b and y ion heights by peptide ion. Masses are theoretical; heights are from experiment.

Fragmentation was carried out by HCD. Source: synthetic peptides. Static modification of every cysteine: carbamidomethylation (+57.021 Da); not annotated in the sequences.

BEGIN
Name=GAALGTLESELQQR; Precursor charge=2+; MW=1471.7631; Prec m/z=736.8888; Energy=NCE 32
m/z,Intensity,Ion
129.066,0.173,b2
175.119,0.121,y1
200.103,1.000,b3
303.178,0.146,y2
313.187,0.116,b4
370.208,0.051,b5
431.236,0.198,y3
445.222,0.003,y7^2
471.256,0.063,b6
501.764,0.016,y8^2
544.320,0.249,y4
584.340,0.025,b7
637.341,0.019,y11^2
672.859,0.003,y12^2
673.363,0.167,y5
708.378,0.003,y13^2
713.383,0.012,b8
760.395,0.668,y6
800.415,0.006,b9
889.437,0.811,y7
929.457,0.007,b10
1002.521,0.473,y8
1042.542,0.008,b11
1103.569,0.327,y9
1160.591,0.989,y10
1273.675,0.081,y11
1344.712,0.012,y12
END

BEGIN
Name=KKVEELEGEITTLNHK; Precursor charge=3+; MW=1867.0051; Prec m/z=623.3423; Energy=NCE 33
m/z,Intensity,Ion
129.102,1.000,b2^2
147.113,0.206,y1
257.197,0.033,b2
284.172,0.059,y2
357.201,0.040,y6^2
398.215,0.047,y3
413.743,0.031,y7^2
511.299,0.041,y4
521.774,0.044,b9^2
571.296,0.018,y10^2
612.346,0.133,y5
614.351,0.095,b5
692.359,0.043,y12^2
713.394,0.269,y6
826.478,0.055,y7
856.477,0.063,b7
861.457,0.043,b15^2
913.499,0.045,b8
1012.542,0.059,y9
1042.542,0.147,b9
END

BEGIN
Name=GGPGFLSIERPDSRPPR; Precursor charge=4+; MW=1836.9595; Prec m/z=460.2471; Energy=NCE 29
m/z,Intensity,Ion
115.050,0.028,b2
175.119,0.016,y1
212.103,0.015,b3
243.133,0.003,y6^3
269.124,0.022,b4
272.172,0.002,y2
306.682,1.000,y5^2
327.518,0.005,y8^3
369.224,0.026,y3
370.532,0.002,y9^3
408.227,0.004,y10^3
412.722,0.009,y7^2
416.193,0.012,b5
437.237,0.037,y11^3
474.932,0.131,y12^3
490.773,0.019,y8^2
523.955,0.175,y13^3
542.962,0.633,y14^3
555.290,0.010,b16^3
555.294,0.010,y9^2
575.313,0.179,y15^3
611.836,0.005,y10^2
655.352,0.033,y11^2
711.894,0.021,y12^2
785.428,0.006,y13^2
813.939,0.005,y14^2
END

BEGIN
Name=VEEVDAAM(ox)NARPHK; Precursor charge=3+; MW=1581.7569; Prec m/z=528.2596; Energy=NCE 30
m/z,Intensity,Ion
147.113,0.120,y1
229.118,0.476,b2
358.161,0.182,b3
381.224,0.084,y3
470.743,0.105,y8^2
506.261,0.191,y9^2
563.775,0.449,y10^2
613.309,0.339,y11^2
677.830,1.000,y12^2
742.352,0.520,y13^2
END

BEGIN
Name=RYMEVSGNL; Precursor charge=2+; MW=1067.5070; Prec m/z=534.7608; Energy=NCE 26
m/z,Intensity,Ion
132.102,0.249,y1
246.145,0.137,y2
303.166,0.065,y3
320.172,0.039,b2
340.165,0.042,b5^2
383.681,0.102,b6^2
390.198,0.097,y4
451.212,0.104,b3
580.255,0.374,b4
679.323,1.000,b5
766.355,0.511,b6
823.377,0.438,b7
937.420,0.655,b8
END